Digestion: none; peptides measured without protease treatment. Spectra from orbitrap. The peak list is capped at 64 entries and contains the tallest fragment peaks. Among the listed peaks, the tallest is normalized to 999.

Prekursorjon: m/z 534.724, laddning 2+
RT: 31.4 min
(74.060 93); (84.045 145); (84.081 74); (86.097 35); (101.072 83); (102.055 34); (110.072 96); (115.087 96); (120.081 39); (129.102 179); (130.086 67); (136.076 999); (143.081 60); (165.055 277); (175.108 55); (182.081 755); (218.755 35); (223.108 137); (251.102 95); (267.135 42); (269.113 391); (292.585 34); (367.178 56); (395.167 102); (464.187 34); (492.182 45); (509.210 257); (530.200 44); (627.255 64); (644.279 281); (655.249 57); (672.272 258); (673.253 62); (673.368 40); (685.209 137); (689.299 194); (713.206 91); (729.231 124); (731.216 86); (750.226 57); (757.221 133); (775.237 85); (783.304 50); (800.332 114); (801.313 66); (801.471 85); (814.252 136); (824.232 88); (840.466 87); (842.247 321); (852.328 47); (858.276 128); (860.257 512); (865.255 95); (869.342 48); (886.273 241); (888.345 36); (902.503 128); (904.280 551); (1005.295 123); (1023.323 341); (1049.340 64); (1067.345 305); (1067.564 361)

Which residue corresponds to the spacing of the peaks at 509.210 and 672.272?
The residue matching the gap of 163.062 is tyrosine (Y), residue mass 163.063.

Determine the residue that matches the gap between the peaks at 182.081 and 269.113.
Here the gap is 87.032, a match for serine (S) with its residue mass of 87.032.

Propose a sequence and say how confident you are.
AADHNYQSY
Reliability: confident
Other candidates: none

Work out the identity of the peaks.
  136.076 imm. Y
  182.081 y1
  269.113 y2
  644.279 a6
  672.272 b6
  509.210 b5
  84.045 imm. Q-NH3
  800.332 b7
  395.167 b4
  115.087 a2
  110.072 imm. H
  251.102 y2-H2O
  101.072 imm. Q
  143.081 b2
  655.249 b6-NH3
  783.304 b7-NH3
  492.182 b5-NH3
  530.200 internal-DHNY

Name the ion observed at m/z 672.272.
m/z 672.272 is due to b6, that is, the first 6 residues (AADHNY), charge 1+.

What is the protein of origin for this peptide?
FH1/FH2 domain-containing protein 1 (FHOD1, Q9Y613), residues 171 to 179.

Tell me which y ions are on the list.
y1 and y2.

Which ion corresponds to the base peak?
m/z 136.076 represents imm. Y, namely the immonium ion of tyrosine.